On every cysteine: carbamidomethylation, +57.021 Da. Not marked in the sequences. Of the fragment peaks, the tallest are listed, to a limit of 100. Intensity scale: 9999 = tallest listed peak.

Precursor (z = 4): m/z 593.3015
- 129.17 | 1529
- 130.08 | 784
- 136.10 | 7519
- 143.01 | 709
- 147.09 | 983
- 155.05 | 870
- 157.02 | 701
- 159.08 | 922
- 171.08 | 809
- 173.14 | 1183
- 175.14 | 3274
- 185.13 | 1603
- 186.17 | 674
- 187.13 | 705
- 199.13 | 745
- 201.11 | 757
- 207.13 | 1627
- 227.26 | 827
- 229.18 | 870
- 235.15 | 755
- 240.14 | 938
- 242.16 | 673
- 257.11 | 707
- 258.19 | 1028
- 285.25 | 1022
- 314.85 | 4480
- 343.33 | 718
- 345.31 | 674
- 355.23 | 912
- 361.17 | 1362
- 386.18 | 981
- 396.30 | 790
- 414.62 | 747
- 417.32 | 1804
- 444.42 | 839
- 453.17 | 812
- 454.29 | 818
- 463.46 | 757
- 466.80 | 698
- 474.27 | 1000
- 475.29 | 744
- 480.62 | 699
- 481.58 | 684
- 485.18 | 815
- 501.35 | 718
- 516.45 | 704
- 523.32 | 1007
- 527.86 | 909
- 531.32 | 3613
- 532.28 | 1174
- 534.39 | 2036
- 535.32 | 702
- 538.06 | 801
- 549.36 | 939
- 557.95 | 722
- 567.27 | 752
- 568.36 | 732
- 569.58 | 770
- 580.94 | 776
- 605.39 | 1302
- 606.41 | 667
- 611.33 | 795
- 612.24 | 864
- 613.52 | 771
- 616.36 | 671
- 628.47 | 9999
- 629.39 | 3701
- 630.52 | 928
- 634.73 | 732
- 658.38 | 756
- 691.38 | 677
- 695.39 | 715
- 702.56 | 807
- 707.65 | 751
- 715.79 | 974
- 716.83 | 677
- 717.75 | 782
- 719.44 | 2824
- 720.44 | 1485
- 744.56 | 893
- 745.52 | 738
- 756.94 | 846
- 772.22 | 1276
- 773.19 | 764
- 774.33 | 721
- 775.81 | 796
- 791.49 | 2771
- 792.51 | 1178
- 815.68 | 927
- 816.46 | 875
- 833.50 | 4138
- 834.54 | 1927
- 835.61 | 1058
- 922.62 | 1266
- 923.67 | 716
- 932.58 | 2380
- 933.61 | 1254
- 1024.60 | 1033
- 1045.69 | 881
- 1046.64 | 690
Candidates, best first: none found
Precursor neutral mass: 2369.177 Da

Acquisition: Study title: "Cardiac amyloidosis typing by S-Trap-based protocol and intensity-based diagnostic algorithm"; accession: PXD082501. The sample material stems from Homo sapiens. Congo-red-stained endomyocardial biopsy sections; amyloid-rich areas laser-capture microdissected; S-Trap trypsin digestion; label-free nanoLC-MS/MS on Orbitrap Fusion. The digest was prepared with trypsin. Acquisition: HCD on Orbitrap Fusion. Low-resolution MS/MS; allow 0.5 m/z on fragment masses.